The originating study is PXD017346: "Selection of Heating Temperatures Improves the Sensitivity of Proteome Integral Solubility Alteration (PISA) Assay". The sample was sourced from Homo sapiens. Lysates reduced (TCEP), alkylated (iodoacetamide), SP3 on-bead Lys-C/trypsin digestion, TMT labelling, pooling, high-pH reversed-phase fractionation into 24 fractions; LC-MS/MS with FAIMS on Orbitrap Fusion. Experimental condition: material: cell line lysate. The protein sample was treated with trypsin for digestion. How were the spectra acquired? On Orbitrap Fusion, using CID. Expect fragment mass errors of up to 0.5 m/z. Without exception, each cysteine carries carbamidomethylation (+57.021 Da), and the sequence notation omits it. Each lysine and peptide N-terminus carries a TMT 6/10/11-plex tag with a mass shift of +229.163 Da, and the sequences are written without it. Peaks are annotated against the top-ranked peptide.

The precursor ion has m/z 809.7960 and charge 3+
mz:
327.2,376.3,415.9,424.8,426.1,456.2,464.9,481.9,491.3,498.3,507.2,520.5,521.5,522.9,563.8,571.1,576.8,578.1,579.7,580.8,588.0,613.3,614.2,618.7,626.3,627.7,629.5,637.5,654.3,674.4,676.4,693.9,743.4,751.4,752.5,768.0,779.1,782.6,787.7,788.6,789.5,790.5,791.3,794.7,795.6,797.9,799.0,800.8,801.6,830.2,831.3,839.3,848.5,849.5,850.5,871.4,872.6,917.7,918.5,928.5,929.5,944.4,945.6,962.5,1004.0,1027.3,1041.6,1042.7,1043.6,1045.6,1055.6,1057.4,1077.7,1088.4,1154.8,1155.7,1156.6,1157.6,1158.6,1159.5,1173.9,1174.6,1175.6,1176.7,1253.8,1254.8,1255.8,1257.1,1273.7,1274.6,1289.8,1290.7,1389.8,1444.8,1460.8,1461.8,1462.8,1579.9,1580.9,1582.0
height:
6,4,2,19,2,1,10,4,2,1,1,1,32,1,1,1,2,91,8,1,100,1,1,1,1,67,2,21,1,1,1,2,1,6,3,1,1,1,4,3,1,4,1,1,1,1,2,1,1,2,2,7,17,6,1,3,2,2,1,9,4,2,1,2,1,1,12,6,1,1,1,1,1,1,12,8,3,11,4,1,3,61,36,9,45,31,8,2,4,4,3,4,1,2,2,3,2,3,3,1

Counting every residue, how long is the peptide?
Residue count: 17.

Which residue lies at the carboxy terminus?
Lysine [K].

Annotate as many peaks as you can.
y1 (376.3), y2 (491.3), y4 (751.4), y5 (848.5), y5 2+ (424.8), y6 2+ (481.9), y8 (1174.6), y8 2+ (588.0), y9 (1273.7), y9 2+ (637.5), y10 2+ (693.9), b5 (871.4), b6 (928.5), b6 2+ (464.9), b7 (1041.6), b7 2+ (521.5), b8 (1154.8), b8 2+ (578.1), b9 (1253.8), b9 2+ (627.7), b12 (1579.9), b12 2+ (790.5), y8-NH3 (1157.6), y4 isotope (752.5), y5 isotope (849.5), b6 isotope (929.5), b7 isotope (1042.7), b8 isotope (1155.7), y8-NH3 isotope (1158.6), y8 isotope (1175.6), b9 isotope (1254.8), y9 isotope (1274.6), b12 isotope (1580.9)

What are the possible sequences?
LLTWQGLIVPDNPPYDK - 0.99

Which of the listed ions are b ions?
b5, b6, b7, b8, b9 and b12.

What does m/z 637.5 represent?
m/z 637.5 is y9 2+: the last 9 residues (VPDNPPYDK), charge 2+.

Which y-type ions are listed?
y1, y2, y4, y5, y6, y8, y9 and y10.